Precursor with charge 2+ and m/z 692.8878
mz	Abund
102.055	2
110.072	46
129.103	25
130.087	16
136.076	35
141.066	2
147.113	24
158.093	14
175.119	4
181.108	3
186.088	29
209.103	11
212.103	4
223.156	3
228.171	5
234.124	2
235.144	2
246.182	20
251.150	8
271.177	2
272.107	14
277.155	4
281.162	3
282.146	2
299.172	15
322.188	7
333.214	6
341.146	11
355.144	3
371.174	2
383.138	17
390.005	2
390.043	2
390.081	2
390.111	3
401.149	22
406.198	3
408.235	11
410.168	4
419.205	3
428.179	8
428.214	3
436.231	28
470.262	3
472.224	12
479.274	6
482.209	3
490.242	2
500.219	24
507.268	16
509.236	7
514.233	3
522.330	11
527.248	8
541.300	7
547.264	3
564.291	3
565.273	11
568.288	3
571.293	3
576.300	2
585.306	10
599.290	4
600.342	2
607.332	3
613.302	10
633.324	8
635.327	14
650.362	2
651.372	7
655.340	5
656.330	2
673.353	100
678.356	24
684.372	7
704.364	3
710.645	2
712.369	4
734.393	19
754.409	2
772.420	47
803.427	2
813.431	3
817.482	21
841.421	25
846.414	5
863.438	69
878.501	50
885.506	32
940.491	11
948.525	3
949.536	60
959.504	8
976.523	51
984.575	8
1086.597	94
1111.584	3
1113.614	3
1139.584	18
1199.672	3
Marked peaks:
* 147.113 = y1
* 246.182 = y2
* 522.330 = y4
* 651.372 = y5
* 878.501 = y8
* 949.536 = y9
* 1086.597 = y10
* 1199.672 = y11
* 600.342 = y11^2+
* 186.088 = b2
* 299.172 = b3
* 436.231 = b4
* 507.268 = b5
* 564.291 = b6
* 635.327 = b7
* 734.393 = b8
* 863.438 = b9
* 976.523 = b10
* 1139.584 = b11
* 129.103 = y1-H2O
* 130.087 = y1-NH3
* 228.171 = y2-H2O
* 281.162 = b3-H2O
* 282.146 = b3-NH3
* 419.205 = b4-NH3
* 490.242 = b5-NH3
* 547.264 = b6-NH3
* 846.414 = b9-NH3
* 959.504 = b10-NH3
* 158.093 = a2
* 271.177 = a3
* 408.235 = a4
* 479.274 = a5
* 607.332 = a7
* 948.525 = a10
* 1111.584 = a11
* 684.372 = p-NH3^2+
* 181.108 = internal-HA-CO
* 209.103 = internal-HA
* 223.156 = internal-LH-CO
* 251.150 = internal-LH
* 277.155 = internal-LY
* 322.188 = internal-ALH
* 406.198 = internal-ELY
* 102.055 = E immonium
* 110.072 = H immonium
* 136.076 = Y immonium
Peptide candidates: {"NALHAGAVELYVK": 0.90}
Chemical formula: C63H101N17O18
Theoretical neutral mass: 1383.7510 Da
Explained intensity: 60%
Bonds covered: 11 of 12
Protein: Fe-S cluster assembly protein SufB (sufB, A0A0B7GT40)
Observed mass: 1383.761 Da

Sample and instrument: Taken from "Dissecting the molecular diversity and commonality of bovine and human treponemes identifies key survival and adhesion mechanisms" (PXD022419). Conditions of this sample: organism: Treponema phagedenis; material: cell pellet. Digestion protease: trypsin. These spectra were measured on Q Exactive.